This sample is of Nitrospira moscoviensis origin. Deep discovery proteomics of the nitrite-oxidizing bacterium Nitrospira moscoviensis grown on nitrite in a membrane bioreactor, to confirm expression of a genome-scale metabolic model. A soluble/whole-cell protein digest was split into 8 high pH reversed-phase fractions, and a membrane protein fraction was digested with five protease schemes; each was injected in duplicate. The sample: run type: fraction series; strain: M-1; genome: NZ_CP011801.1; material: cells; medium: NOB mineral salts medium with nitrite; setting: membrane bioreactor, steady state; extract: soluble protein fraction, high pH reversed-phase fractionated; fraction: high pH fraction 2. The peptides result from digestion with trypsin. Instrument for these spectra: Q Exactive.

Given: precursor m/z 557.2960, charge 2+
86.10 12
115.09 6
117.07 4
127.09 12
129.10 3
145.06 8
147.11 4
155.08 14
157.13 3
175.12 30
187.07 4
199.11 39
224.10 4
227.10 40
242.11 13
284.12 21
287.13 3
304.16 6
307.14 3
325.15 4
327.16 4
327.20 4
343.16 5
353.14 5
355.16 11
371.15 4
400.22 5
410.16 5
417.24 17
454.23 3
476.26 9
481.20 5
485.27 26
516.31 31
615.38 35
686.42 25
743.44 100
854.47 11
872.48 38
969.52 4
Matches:
1) SGPEGAVVLER 0.99
Modified residues: none
Chemical formula: C47H80N14O17
Calculated mass: 1112.5826 Da
Share of listed intensity explained: 94%
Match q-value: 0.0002
Protein match: Uncharacterized protein (NITMOv2_1264, A0A0K2GAR3)
Organism: Nitrospira moscoviensis
Precursor neutral mass: 1112.577 Da
Interpreted peaks:
mz,ion
86.10,immonium L/I
117.07,a2
127.09,int. GP-CO
145.06,b2
155.08,int. GP
175.12,y1
187.07,int. EG
199.11,int. PE-CO
224.10,b3-H2O
227.10,int. PE
242.11,b3
284.12,int. GPE
287.13,y2-NH3
304.16,y2
327.20,int. GAVV
343.16,a4
353.14,b4-H2O
355.16,int. PEGA
371.15,b4
400.22,y3-NH3
410.16,b5-H2O
417.24,y3
454.23,int. PEGAV
476.26,y9-H2O^2+
481.20,b6-H2O
485.27,y9^2+
516.31,y4
615.38,y5
686.42,y6
743.44,y7
854.47,y8-H2O
872.48,y8